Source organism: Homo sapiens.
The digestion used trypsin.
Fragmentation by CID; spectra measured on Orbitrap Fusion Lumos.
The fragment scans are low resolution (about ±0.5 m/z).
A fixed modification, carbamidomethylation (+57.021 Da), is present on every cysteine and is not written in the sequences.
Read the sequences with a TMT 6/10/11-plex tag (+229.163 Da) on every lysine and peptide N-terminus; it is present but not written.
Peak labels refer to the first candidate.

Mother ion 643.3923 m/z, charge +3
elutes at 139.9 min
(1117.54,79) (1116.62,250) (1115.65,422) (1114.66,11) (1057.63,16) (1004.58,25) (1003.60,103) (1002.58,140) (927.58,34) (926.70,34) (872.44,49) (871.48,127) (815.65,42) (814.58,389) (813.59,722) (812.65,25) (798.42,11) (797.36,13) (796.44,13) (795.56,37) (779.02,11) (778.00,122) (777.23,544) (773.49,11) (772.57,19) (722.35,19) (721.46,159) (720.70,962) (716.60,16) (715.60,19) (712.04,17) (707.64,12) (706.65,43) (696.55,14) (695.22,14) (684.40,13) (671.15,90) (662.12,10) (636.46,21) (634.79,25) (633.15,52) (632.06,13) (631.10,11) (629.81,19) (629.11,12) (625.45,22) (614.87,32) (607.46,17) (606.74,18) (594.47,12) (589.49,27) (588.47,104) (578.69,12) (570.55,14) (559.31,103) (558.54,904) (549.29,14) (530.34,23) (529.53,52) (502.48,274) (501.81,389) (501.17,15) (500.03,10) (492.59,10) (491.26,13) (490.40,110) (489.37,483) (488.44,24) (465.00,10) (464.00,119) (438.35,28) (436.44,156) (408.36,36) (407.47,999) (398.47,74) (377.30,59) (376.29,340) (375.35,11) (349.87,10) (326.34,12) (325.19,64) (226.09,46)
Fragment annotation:
- y1 +K, 376.29
- y2 +L, 489.37
- y3 +V, 588.47
- y5 +PQ, 813.59
- y5(2+), 407.47
- y6 +L, 926.70
- y6(2+), 464.00
- y7(2+) +M, 529.53
- b7, 871.48
- b7(2+), 436.44
- b8 +M, 1002.58
- b8(2+), 501.81
- b9 +L, 1115.65
- b9(2+), 558.54
- b11(2+) +PQ, 671.15
- b12(2+) +V, 720.70
- b13(2+) +L, 777.23
- y5-H2O, 795.56
- y1 13C, 377.30
- y2 13C, 490.40
- y3 13C, 589.49
- y5-H2O 13C, 796.44
- y5 13C, 814.58
- b7 13C, 872.44
- b8 13C, 1003.60
- b9 13C, 1116.62
Sequence: LSDGIGVMLPQVLK
Probability correct: 99%
Chemical formula: C82[13C]8H156N18[15N]2O23S
Precursor error: -1.6 ppm
Backbone bonds with an ion: 6 of 13
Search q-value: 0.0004
From protein: DNA mismatch repair protein Msh6 (MSH6, P52701)
Residues: 647-660
Organism: Homo sapiens
Measured neutral mass: 1927.155 Da
Residues whose order the peaks leave open: L1-V7, P10-Q11